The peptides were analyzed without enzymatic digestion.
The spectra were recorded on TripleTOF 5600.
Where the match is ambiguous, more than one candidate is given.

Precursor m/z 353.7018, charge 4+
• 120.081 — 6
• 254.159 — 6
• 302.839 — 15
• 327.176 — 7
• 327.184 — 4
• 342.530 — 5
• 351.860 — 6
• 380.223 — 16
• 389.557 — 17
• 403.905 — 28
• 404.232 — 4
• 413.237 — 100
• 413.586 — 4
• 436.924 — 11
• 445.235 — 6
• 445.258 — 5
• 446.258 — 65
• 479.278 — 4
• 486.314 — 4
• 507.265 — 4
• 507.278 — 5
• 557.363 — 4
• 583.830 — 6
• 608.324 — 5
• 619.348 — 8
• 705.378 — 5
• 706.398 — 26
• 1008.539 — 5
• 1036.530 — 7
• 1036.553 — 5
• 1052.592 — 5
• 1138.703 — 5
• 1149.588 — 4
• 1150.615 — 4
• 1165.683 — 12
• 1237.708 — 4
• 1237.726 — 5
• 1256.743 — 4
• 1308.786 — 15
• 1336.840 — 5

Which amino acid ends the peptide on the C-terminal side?
Glycine [G].

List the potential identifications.
RPGRGEPRFIAVG
Posterior probability: 98%

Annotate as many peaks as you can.
380.22 is y7++, 254.16 is b2 +RP, 327.18 is b6++, 302.84 is b8+++ +PR, 351.86 is b9+++ +F, 583.83 is b10++ +I, 389.56 is b10+++, 1237.71 is b11 +A, 619.35 is b11++, 413.24 is b11+++, 446.26 is b12+++ +V, 507.28 is b5-NH3, 445.24 is b8-NH3++, 1036.55 is b9-NH3, 706.40 is p++, 120.08 is imm. F

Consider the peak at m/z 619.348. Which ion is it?
Ion: b11++. m/z: 619.348. Corresponds to the first 11 residues (RPGRGEPRFIA), charge 2+.

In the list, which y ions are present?
y7.

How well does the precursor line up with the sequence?
The theoretical m/z is 353.7034, which gives an error of -4.5 ppm.

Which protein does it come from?
HLA class I histocompatibility antigen, A alpha chain (HLA-A, P04439), residues 38 to 50.